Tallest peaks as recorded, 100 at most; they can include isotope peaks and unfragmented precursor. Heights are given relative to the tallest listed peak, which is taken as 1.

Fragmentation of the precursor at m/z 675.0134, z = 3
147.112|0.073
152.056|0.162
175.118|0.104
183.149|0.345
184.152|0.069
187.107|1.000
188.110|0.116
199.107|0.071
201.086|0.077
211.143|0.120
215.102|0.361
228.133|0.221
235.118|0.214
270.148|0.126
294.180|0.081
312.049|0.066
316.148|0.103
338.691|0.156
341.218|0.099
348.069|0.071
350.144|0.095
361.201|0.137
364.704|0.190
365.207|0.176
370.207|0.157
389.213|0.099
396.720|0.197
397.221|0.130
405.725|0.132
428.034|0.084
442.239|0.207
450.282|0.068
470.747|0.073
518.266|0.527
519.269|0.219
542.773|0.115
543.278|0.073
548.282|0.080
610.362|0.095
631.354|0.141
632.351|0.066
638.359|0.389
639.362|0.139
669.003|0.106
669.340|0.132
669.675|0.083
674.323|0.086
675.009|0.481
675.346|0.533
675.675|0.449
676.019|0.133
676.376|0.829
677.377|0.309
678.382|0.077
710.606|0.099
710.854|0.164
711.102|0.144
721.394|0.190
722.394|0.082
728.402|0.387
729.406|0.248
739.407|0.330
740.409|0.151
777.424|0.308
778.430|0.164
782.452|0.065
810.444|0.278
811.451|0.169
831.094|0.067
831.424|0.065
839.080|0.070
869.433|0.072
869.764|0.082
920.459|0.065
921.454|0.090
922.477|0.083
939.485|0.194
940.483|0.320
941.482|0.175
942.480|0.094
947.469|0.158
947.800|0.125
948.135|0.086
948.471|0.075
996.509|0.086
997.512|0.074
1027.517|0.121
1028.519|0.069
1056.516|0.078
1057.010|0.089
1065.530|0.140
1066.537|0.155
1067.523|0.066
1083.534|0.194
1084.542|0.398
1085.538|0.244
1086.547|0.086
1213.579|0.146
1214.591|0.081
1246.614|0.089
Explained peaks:
- p³⁺ 13C, 675.35
- p³⁺, 675.01
- p³⁺ 13C2, 675.68
- y9, 1084.54
- b6, 638.36
- b7, 739.41
- y7, 940.48
- y6, 777.42
- b8, 810.44
- y9 13C, 1085.54
- b4, 442.24
- b8-H2O²⁺, 396.72
- b9, 939.49
- b11, 1083.53
- b7-H2O, 721.39
- y7 13C, 941.48
- b8 13C, 811.45
- y6 13C, 778.43
- b7²⁺, 370.21
- y5²⁺, 338.69
- y9-H2O, 1066.54
- b7 13C, 740.41
- y10, 1213.58
- b11-H2O, 1065.53
- b6 13C, 639.36
- b7-H2O²⁺, 361.20
- p-H2O³⁺ 13C, 669.34
- b8²⁺, 405.73
- b8-H2O²⁺ 13C, 397.22
- b5²⁺, 270.15
- y8, 1027.52
- y9²⁺, 542.77
- p-H2O³⁺, 669.00
- y6²⁺, 389.21
- a6, 610.36
- y7 13C2, 942.48
- b12, 1246.61
- b10, 996.51
- y9 13C2, 1086.55
- p-H2O³⁺ 13C2, 669.68
- b7-H2O 13C, 722.39
- y10 13C, 1214.59
- y2, 294.18
- int AE, 201.09
- b10 13C, 997.51
- y1, 147.11
- y7²⁺, 470.75
- y9²⁺ 13C, 543.28
- int TP, 199.11
- y8 13C, 1028.52
- y3, 450.28
- y9-NH3, 1067.52
- a8, 782.45
Proposed peptide: DRVAPVTAEGSYTPERFK 0.99
Formula: C89H139N25O29; Monoisotopic mass: 2022.0171 Da; Backbone bonds with an ion: 13 of 17; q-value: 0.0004; Protein: DUF3617 domain-containing protein (CCNA_00698, A0A0H3C5D3); Taxon: Caulobacter vibrioides; Neutral mass: 2022.018 Da; Residues the ladder does not order: D1-A4, P14-E15

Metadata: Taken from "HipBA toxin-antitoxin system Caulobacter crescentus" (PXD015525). The sample analysed here came from Caulobacter vibrioides NA1000. The sample: strain: NA1000; material: cells; genotype: wild type; time: exponential phase; medium: PYE; extract: SCX fraction, IMAC phosphopeptide enrichment. Proteolytic enzyme: trypsin. The instrument was Q Exactive, and the fragmentation method was HCD.